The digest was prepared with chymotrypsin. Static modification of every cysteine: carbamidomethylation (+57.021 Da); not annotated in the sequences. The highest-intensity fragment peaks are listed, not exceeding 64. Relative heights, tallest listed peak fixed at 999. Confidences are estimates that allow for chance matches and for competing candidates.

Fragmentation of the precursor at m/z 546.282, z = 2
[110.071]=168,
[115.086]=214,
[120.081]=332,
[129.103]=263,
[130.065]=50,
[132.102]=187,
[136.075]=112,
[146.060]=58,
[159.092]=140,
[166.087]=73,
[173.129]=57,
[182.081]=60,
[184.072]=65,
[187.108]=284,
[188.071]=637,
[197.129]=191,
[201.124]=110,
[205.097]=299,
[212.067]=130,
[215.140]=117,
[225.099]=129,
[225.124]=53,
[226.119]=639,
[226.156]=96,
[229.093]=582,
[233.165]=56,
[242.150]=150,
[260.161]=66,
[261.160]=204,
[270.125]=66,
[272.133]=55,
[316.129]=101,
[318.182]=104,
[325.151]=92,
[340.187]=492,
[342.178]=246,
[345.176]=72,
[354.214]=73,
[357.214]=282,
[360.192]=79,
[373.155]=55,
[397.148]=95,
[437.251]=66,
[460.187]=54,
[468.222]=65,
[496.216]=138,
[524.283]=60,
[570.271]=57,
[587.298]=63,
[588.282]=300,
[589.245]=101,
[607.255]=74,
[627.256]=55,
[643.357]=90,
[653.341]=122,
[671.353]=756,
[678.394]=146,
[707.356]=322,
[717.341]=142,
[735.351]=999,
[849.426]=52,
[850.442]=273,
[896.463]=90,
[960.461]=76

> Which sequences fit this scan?
1) KPQM(ox)SFPQL	99%

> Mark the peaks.
mz,ion
735.351,b6
671.353,b6-CH4SO
340.187,y3-NH3
120.081,immonium F
707.356,a6
588.282,b5
357.214,y3
132.102,y1
242.150,y2-H2O
717.341,b6-H2O
226.156,b2
896.463,b8-CH4SO
960.461,b8
607.255,int(PQM(ox)SF)
354.214,b3
260.161,y2
437.251,b4-CH4SO
524.283,b5-CH4SO
570.271,b5-H2O
373.155,int(PQM(ox))
460.187,int(PQM(ox)S)

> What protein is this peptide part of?
Probable methylmalonate-semialdehyde/malonate-semialdehyde dehydrogenase [acylating], mitochondrial (alh-8, P52713), residues 514 to 522.

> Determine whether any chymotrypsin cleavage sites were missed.
Zero missed sites.

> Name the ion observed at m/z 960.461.
The m/z 960.461 peak is b8, meaning the first 8 residues (KPQMSFPQ), charge 1+.